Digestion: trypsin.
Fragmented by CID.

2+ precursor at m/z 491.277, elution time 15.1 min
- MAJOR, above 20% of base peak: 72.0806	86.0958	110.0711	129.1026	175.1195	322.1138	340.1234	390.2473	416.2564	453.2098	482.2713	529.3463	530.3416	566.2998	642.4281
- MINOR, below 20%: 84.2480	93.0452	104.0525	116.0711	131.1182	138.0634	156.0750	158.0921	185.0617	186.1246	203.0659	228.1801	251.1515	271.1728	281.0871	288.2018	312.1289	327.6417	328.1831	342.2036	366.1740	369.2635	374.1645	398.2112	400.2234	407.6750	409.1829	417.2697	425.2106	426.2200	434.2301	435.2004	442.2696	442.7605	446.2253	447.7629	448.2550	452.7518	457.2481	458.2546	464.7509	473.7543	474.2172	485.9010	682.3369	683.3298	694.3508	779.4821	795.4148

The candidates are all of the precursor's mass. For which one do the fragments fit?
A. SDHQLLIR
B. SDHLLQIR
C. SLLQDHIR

B - SDHLLQIR.

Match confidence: secure
Peak assignments:
| m/z | ion |
|---|---|
| 175.1195 | y1 |
| 288.2018 | y2 |
| 416.2564 | y3 |
| 529.3463 | y4 |
| 642.4281 | y5 |
| 779.4821 | y6 |
| 390.2473 | y6++ |
| 447.7629 | y7++ |
| 203.0659 | b2 |
| 340.1234 | b3 |
| 453.2098 | b4 |
| 566.2998 | b5 |
| 694.3508 | b6 |
| 158.0921 | y1-NH3 |
| 271.1728 | y2-NH3 |
| 322.1138 | b3-H2O |
| 435.2004 | b4-H2O |
| 312.1289 | a3 |
| 425.2106 | a4 |
| 482.2713 | p-H2O++ |
| 251.1515 | int. HL |
| 366.1740 | int. DHL |
| 86.0958 | imm L/I |
| 110.0711 | imm H |